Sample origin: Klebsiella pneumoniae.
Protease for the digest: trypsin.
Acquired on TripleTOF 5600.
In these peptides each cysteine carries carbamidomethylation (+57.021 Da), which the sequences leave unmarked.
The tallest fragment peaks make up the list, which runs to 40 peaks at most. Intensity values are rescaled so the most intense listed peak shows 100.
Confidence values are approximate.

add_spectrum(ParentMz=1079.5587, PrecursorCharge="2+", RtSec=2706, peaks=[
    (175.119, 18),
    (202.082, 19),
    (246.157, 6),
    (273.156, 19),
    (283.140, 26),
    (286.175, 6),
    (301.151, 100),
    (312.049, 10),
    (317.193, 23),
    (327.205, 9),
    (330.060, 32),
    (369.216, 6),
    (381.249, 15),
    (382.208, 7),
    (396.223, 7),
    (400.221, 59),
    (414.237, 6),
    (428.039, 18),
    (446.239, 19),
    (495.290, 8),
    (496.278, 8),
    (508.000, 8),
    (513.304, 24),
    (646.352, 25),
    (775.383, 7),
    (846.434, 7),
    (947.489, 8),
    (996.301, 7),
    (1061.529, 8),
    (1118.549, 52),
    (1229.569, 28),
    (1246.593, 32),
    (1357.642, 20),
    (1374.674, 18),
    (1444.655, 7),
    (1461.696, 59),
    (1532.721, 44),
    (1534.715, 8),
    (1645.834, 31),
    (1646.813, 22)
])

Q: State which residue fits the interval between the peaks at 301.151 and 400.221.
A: With a residue mass of 99.068, valine (V) matches the gap of 99.070.

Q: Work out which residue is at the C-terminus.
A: Arginine (R)

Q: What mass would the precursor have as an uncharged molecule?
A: Mass (neutral) 2157.103 Da, computed as (m/z − 1.00728) × 2.

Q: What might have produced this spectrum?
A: NSVVILASQQGNTAETVEAAR, 0.99

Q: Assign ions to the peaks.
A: [(175.119, "y1"), (202.082, "b2"), (246.157, "y2"), (273.156, "a3"), (283.140, "b3-H2O"), (286.175, "int(SVV)"), (301.151, "b3"), (317.193, "y3"), (382.208, "b4-H2O"), (400.221, "b4"), (446.239, "y4"), (495.290, "b5-H2O"), (496.278, "b5-NH3"), (513.304, "b5"), (646.352, "y6"), (775.383, "y7"), (846.434, "y8"), (947.489, "y9"), (1061.529, "y10"), (1118.549, "y11"), (1229.569, "y12-NH3"), (1246.593, "y12"), (1357.642, "y13-NH3"), (1374.674, "y13"), (1444.655, "y14-NH3"), (1461.696, "y14"), (1532.721, "y15"), (1645.834, "y16")]